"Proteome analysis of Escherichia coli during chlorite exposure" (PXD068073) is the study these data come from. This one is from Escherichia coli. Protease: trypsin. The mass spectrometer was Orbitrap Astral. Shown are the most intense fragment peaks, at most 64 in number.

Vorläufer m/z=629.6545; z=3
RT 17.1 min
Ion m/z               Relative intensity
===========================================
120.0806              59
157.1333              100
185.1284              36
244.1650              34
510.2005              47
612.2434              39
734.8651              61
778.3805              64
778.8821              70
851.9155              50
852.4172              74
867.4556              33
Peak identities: 244.1650 is y2 +PK; 867.4556 is y8; 734.8651 is y14++; 778.3805 is y15++ +S; 851.9155 is y16++ +F; 185.1284 is b2 +AL; 157.1333 is a2; 120.0806 is imm F; 778.8821 is y15++ M+1; 852.4172 is y16++ M+1
Candidate peptides:
#1 ALFSGGEETKPTEQPAPK | strong, 90%
Chemical formula: C83H131N21O29
Bond coverage: 5 of 17
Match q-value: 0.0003
Source protein: Ribonuclease E (rne, P21513)
Location: 580-597
Stretches of unproven order: A1-L2, G5-K10, P11-A16, P17-K18